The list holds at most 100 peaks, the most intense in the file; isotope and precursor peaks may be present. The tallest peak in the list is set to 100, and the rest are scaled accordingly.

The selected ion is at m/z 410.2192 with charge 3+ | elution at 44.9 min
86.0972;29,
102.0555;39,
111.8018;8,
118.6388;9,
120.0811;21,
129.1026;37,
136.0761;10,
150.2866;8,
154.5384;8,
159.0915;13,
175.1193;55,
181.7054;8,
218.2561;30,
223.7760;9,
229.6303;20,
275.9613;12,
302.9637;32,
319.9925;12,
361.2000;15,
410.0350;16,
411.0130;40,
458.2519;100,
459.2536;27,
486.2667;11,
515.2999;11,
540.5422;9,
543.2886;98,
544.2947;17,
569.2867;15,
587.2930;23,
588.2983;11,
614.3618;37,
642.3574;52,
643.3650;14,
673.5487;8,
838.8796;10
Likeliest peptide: RLSEGVEPWR
Confidence in the match: 0.99
Modifications: none; Chemical formula: C54H85N17O16; Calculated mass: 1227.6360 Da; Intensity explained: 66%; Backbone bonds with an ion: 6 of 9; Protein: Histone acetyltransferase KAT6A (KAT6A, Q92794); Residues: 939-948; Species: Homo sapiens; Observed mass: 1227.636 Da
Fragment ions: 175.1193: y1; 361.2000: y2; 458.2519: y3; 229.6303: y3(2+); 587.2930: y4; 486.2667: b4; 543.2886: b5; 642.3574: b6; 569.2867: y4-H2O; 614.3618: a6; 86.0972: imm(L/I); 102.0555: imm(E); 159.0915: imm(W); 459.2536: y3+i; 544.2947: b5+i; 588.2983: y4+i; 643.3650: b6+i

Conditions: Sample from Homo sapiens. Conditions of this sample: strain: HEK293; material: cells; extract: FLAG immunoprecipitation. Proteolysis: trypsin. Note that the data were acquired on Q Exactive HF with HCD fragmentation.